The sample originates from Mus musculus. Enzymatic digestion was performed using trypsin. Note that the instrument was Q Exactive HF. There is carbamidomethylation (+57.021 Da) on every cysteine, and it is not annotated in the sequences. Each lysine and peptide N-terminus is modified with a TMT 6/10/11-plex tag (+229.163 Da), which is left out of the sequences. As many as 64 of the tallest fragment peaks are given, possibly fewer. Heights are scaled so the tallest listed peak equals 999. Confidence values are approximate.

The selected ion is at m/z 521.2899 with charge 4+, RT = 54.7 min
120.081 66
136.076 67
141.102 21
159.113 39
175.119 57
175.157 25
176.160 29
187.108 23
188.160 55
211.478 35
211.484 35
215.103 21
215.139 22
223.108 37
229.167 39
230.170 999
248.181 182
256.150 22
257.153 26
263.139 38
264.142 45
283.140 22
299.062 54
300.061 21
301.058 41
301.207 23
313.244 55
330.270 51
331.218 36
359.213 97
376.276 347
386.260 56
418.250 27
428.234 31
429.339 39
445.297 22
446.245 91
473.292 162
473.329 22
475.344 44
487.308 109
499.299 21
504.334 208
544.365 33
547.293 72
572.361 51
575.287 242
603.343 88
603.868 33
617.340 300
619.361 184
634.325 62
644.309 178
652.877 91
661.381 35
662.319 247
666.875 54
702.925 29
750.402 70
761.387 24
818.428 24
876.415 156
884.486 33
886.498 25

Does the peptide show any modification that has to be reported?
No, none.

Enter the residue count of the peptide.
Residue count: 12.

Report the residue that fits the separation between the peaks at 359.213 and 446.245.
The gap comes to 87.032. The residue that fits is serine (S), residue mass 87.032.

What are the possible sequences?
ESESVDKVMDQK
Conf.: 0.99
Runners-up: none in contention

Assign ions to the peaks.
376.276 → y1
504.334 → y2
619.361 → y3
750.402 → y4
603.868 → y6^2
661.381 → y7^2
359.213 → b1
446.245 → b2
575.287 → b3
662.319 → b4
761.387 → b5
876.415 → b6
617.340 → b7^2
666.875 → b8^2
487.308 → y2-NH3
428.234 → b2-H2O
644.309 → b4-H2O
331.218 → a1
418.250 → a2
547.293 → a3
634.325 → a4
159.113 → int SV-CO
187.108 → int SV
215.103 → int VD
445.297 → int DK-CO
473.292 → int DK
572.361 → int VDK
230.170 → tag ion

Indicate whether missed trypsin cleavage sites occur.
Missed sites: 1, after K7.

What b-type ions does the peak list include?
b1, b2, b3, b4, b5, b6, b7 and b8.